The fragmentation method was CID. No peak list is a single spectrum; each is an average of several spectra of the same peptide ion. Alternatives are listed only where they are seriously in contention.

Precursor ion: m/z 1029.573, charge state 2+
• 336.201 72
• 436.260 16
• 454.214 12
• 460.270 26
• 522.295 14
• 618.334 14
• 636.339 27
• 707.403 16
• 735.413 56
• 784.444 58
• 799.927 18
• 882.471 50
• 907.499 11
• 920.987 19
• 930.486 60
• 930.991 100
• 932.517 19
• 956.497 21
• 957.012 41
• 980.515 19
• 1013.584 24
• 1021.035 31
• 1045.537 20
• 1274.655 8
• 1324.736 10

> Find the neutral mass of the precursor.
2057.131 Da. Working: subtract the proton mass 1.00728 from the m/z, then multiply by 2.

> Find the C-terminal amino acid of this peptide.
Lysine, symbol K.

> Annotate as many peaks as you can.
460.270 -> y4 | 784.444 -> y7 | 1013.584 -> y9 | 930.486 -> y16(2+) | 336.201 -> b3 | 522.295 -> b5 | 636.339 -> b6 | 882.471 -> b8 | 1045.537 -> b9 | 799.927 -> b14(2+) | 920.987 -> b16(2+) | 956.497 -> b17(2+) | 618.334 -> b6-H2O | 1021.035 -> p-NH3(2+) | 930.991 -> y16(2+) isotope | 957.012 -> b17(2+) isotope

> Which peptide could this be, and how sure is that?
* VVHVSNVFYTKPQVELAK (prob. 99%)

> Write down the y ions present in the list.
y4, y7, y9 and y16.

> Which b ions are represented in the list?
b3, b5, b6, b8, b9, b14, b16 and b17.

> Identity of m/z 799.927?
Peak at m/z 799.927, assigned b14(2+): the first 14 residues (VVHVSNVFYTKPQV), charge 2+.